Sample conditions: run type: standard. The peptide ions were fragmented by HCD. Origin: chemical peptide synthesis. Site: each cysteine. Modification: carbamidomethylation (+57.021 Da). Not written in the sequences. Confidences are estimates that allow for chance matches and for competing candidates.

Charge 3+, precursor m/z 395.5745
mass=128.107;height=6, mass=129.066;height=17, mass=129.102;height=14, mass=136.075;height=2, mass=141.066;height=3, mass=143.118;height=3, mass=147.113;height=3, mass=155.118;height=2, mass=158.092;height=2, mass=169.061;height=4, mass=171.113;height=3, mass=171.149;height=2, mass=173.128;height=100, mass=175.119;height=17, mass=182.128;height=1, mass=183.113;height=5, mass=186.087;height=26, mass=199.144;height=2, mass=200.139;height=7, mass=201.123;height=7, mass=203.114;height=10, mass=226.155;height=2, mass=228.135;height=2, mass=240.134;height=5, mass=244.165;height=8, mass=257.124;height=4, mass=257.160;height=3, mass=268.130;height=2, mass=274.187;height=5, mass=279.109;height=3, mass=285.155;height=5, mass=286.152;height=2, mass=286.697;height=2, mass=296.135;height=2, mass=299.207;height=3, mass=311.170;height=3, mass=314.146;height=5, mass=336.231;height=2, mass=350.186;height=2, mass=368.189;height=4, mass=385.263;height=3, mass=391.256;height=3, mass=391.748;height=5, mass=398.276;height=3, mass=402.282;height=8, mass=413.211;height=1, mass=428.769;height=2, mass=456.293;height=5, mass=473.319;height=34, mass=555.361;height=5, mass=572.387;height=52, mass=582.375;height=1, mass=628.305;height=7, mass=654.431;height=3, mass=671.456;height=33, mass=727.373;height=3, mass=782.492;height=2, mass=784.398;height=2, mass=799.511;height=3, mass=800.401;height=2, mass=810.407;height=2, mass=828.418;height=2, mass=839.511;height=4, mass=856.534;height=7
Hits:
#1 SLGAGQVVAKVR - 99%
Modifications: none | Elemental formula: C51H93N17O15 | Precursor mass error: -1.7 ppm | Backbone bonds with an ion: 9 of 11 | Order taken from the database: S1-L2, G3-A4
Fragment matches: 175.119 is y1 +R, 274.187 is y2 +V, 402.282 is y3 +K, 473.319 is y4 +A, 572.387 is y5 +V, 286.697 is y5^2, 671.456 is y6 +V, 336.231 is y6^2, 799.511 is y7 +Q, 856.534 is y8 +G, 428.769 is y8^2, 201.123 is b2 +SL, 158.092 is y1-NH3, 257.160 is y2-NH3, 456.293 is y4-NH3, 555.361 is y5-NH3, 654.431 is y6-NH3, 782.492 is y7-NH3, 391.748 is y7-NH3^2, 839.511 is y8-NH3, 183.113 is b2-H2O, 240.134 is b3-H2O, 311.170 is b4-H2O, 368.189 is b5-H2O, 173.128 is a2, 129.066 is int GA, 143.118 is int LG-CO, 171.113 is int LG, 171.149 is int VV-CO, 186.087 is int GQ, 199.144 is int VV, 200.139 is int AK, 228.135 is int QV, 257.124 is int AGQ, 285.155 is int GQV, 299.207 is int VAK, 314.146 is int GAGQ, 398.276 is int VVAK